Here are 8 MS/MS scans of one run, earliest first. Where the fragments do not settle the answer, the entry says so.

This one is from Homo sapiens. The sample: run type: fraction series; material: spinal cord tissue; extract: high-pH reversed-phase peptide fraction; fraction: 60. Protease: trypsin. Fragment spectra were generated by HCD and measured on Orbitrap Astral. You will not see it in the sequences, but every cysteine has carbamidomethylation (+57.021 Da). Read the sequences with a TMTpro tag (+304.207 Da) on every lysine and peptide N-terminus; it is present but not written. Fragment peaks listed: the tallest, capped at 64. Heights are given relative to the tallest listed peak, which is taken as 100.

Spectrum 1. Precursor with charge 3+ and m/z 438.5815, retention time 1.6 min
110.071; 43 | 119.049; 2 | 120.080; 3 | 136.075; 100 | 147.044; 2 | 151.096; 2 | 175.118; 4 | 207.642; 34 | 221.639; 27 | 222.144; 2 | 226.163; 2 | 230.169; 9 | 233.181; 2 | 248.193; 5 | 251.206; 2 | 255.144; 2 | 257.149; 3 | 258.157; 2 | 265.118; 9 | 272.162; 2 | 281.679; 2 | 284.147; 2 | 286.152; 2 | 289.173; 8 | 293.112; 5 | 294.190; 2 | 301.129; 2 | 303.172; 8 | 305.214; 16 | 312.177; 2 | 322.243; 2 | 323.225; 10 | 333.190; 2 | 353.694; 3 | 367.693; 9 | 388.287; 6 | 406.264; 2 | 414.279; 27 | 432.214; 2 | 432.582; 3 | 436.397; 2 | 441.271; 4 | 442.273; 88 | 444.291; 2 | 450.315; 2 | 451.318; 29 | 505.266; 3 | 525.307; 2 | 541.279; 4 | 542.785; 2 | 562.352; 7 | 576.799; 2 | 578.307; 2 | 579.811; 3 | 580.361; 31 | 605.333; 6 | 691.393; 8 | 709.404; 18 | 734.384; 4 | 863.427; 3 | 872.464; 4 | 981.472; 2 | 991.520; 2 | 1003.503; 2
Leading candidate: unidentified
Measured neutral mass: 1312.723 Da

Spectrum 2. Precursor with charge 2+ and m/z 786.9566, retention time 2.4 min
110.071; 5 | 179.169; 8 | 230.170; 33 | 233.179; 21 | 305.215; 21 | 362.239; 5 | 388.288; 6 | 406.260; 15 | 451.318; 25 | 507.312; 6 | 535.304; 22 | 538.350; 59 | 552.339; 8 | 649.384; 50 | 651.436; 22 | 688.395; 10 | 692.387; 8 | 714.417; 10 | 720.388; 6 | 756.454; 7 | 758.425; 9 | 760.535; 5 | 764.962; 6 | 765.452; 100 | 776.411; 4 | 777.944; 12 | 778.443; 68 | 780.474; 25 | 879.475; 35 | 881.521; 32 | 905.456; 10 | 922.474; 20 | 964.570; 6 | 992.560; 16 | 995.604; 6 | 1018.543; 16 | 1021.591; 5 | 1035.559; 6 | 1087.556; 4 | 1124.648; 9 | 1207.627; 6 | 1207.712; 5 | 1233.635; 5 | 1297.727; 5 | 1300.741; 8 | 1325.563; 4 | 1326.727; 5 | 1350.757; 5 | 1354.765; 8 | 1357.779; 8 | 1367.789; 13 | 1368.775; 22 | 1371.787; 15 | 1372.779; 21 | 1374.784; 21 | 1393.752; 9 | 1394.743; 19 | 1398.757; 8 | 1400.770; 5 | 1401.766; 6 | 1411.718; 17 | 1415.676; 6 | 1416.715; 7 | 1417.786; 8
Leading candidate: TER[+0.9840]TEISK
Confidence: highly likely
Mods: citrullination on R3 | Mass error: -1.9 ppm | Matched intensity: 36% | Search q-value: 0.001 | Measured neutral mass: 1571.899 Da
Peak annotations:
ion	m/z
whole tag	305.215
b1	406.260
y1	451.318
a2	507.312
b2	535.304
y2	538.350
y3	651.436
b3	692.387
b4-NH3	776.411
precursor-H2O^2	777.944
precursor-NH3^2	778.443
y4	780.474
y5	881.521
b5-NH3	905.456
b5	922.474
b6	1035.559

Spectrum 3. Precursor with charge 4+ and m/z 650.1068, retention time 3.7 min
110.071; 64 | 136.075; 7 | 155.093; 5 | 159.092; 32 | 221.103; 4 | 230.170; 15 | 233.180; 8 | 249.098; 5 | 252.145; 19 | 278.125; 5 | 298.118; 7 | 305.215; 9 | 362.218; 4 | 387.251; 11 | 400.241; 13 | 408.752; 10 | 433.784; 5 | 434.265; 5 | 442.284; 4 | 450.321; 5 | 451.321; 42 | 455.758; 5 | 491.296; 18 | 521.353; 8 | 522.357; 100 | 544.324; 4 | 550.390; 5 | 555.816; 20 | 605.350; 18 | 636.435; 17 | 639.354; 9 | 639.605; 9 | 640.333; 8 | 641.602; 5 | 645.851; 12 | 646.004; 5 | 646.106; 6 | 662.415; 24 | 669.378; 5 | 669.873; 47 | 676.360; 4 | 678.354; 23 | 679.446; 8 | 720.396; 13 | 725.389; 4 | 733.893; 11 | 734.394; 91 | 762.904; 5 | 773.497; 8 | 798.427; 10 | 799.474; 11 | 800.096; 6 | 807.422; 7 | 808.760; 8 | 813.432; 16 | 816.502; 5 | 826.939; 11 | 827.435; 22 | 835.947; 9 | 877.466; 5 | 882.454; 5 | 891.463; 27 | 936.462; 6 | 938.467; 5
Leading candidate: KEDEVEEWQ[+0.9840]HRAK
Confidence: more likely than not
Other possibilities: KEDEVEEWQHRAK isolated at M+1 - less likely
Measured neutral mass: 2596.398 Da
Peak annotations for the first candidate:
ion	m/z
imm H	110.071
imm W	159.092
whole tag	305.215
b2^2	433.784
y1	451.321
b3^2	491.296
y2	522.357
b4^2	555.816
b5^2	605.350
precursor-NH3^4	645.851
precursor-NH3^4+i	646.106
b6^2	669.873
b7-H2O^2	725.389
b7^2	734.394
b8^2	827.435

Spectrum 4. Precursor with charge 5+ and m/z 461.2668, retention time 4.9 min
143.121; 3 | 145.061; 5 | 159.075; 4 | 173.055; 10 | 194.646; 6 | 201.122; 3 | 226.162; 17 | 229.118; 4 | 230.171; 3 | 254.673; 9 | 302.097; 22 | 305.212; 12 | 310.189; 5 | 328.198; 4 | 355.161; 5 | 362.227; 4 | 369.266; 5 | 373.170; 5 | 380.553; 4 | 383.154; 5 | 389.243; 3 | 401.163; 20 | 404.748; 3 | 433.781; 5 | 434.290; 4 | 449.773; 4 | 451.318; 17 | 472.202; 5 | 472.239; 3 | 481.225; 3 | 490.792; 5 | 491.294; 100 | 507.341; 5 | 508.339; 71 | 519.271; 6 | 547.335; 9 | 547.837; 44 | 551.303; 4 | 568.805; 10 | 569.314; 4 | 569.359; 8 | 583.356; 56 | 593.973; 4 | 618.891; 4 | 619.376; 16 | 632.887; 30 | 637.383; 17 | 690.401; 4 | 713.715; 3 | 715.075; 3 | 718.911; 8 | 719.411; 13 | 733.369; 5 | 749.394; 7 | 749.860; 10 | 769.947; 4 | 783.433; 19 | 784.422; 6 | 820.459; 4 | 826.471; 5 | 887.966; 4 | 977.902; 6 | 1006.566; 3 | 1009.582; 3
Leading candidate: KEDIAVN[+0.9840]GEVEGK isolated at M+1
Confidence: highly likely
Mods: deamidation on N7 | Matched intensity: 75% | Measured neutral mass: 2301.298 Da (M+1 peak)
Peak annotations:
ion	m/z
int(N[+0.9840]G-CO)	145.061
int(N[+0.9840]G)	173.055
int(DI-CO)	201.122
y1^2	226.162
int(DI)	229.118
y2^2	254.673
int(N[+0.9840]GE)	302.097
whole tag	305.212
y3-H2O^2	310.189
int(VN[+0.9840]GE)	401.163
b2^2	433.781
y1-NH3	434.290
y1	451.318
b3^2	491.294
y2	508.339
y7^2	519.271
b4^2	547.837
y8^2	568.805
b5^2	583.356
y3-H2O	619.376
b6^2	632.887
y3	637.383
b7^2	690.401
b8^2	718.911
b8^2+i	719.411
b9^2	783.433

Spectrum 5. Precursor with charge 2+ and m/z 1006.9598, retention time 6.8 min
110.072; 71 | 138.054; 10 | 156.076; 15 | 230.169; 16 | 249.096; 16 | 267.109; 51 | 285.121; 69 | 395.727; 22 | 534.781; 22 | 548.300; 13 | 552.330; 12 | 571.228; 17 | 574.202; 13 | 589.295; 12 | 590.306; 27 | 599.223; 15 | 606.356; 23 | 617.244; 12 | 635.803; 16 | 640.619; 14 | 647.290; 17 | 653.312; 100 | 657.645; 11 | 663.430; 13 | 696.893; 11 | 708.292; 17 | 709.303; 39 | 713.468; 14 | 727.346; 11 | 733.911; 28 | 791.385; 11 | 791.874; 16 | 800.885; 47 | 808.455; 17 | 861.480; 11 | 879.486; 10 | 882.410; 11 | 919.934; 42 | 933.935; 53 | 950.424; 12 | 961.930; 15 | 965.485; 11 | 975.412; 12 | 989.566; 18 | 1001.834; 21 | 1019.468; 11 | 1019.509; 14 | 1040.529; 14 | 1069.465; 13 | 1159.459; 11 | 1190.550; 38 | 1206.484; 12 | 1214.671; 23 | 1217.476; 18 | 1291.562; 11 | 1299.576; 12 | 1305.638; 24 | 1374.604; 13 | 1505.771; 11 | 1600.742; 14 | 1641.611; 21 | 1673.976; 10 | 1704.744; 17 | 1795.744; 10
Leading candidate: AMVTTACHEFFEHE
Confidence: about even
Measured neutral mass: 2011.905 Da
Peak annotations:
ion	m/z
imm H	110.072
y2-H2O	267.109
y2	285.121
int(CHEF)	574.202
b3	606.356
b9^2	653.312
y5	708.292
b11-H2O^2	791.385
b5	808.455
b6-H2O	861.480
b6	879.486
b9	1305.638

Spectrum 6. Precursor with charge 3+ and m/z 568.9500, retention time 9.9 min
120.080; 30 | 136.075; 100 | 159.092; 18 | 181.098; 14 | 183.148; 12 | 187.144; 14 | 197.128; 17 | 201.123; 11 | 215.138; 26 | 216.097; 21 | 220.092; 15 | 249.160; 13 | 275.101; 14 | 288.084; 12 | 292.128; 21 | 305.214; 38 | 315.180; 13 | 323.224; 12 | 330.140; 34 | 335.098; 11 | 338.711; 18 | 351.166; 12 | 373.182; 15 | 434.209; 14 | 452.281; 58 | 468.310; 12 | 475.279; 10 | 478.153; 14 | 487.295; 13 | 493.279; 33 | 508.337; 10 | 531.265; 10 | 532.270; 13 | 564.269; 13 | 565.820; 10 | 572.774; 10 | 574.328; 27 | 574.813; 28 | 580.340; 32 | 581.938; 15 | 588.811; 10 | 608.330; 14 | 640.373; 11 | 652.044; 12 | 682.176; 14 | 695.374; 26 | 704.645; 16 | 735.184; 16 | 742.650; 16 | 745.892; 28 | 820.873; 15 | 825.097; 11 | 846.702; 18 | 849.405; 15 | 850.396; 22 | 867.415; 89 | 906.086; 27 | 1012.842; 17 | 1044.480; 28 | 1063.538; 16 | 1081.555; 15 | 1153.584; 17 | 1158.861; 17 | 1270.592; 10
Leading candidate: FQDGDLTLYQSN
Confidence: almost certain
Mods: only the fixed ones | Mass error: -2.7 ppm | Matched intensity: 39% | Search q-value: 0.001 | Measured neutral mass: 1703.828 Da
Peak annotations:
ion	m/z
imm F	120.080
imm Y	136.075
y2	220.092
int(DGD)	288.084
whole tag	305.214
y3-H2O	330.140
b1	452.281
b2	580.340
b3	695.374
b5-H2O	849.405
b5-NH3	850.396
b5	867.415
b7-H2O	1063.538
b7	1081.555

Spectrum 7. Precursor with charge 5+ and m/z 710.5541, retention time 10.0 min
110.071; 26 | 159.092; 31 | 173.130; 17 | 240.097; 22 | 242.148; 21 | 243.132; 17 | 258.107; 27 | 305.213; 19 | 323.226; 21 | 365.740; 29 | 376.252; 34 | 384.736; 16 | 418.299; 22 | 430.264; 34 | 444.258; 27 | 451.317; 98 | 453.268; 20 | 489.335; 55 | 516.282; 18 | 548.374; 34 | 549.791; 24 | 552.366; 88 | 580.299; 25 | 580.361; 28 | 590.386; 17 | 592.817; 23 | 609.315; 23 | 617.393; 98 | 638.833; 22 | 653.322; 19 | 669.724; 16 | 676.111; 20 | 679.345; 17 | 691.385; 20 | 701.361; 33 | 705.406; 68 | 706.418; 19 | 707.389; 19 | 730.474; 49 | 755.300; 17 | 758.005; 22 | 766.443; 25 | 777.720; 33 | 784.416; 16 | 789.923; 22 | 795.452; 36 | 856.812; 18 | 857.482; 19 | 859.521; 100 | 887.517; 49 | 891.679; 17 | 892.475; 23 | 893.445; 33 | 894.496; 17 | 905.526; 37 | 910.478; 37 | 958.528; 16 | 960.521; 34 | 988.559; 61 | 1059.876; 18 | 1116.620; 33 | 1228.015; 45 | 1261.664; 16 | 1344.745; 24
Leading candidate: AITDLSLQ[+0.9840]ETSADEM[+15.9949]TFREGHQWEK isolated at M+1
Confidence: more likely than not
Other possibilities: AITDLSLQETSADEM[+15.9949]TFREGHQWEK isolated at M+2 - less likely
Measured neutral mass: 3547.734 Da (M+1 peak)
Peak annotations for the first candidate:
ion	m/z
imm H	110.071
imm W	159.092
whole tag	305.213
b1	376.252
y1	451.317
b2	489.335
y5^2	516.282
y2	580.361
b3	590.386
y7^2	609.315
b4	705.406
y3	766.443
b6-H2O	887.517
y4	894.496
b6	905.526

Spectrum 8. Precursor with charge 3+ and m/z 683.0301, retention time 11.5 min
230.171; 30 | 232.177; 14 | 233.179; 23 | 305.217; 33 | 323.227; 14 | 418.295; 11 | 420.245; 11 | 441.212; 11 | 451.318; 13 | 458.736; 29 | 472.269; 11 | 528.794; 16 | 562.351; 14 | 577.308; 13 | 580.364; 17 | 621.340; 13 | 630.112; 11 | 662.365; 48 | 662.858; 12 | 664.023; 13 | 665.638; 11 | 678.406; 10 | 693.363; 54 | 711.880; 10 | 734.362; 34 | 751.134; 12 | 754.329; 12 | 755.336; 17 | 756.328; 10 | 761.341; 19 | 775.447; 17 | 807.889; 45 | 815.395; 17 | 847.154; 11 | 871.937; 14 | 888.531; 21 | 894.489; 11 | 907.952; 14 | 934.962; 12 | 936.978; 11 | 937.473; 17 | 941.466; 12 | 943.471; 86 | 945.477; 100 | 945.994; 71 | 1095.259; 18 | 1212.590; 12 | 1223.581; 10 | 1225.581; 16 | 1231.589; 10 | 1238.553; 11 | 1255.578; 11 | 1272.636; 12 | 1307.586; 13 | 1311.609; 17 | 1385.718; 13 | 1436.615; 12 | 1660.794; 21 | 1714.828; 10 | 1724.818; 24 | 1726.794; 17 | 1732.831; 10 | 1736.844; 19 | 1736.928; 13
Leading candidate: LEDLLQDAQDEK with a sodium ion in place of a proton (+21.982 Da) (unlocalised)
Confidence: highly likely
Measured neutral mass: 2046.068 Da
Peak annotations:
ion	m/z
b1	418.295
y1	451.318
y2-H2O	562.351
y2	580.364
b3	662.365
y9^2	693.363
b4	775.447
y11^2	815.395
b5	888.531
y5	894.489
y8	1272.636
y9	1385.718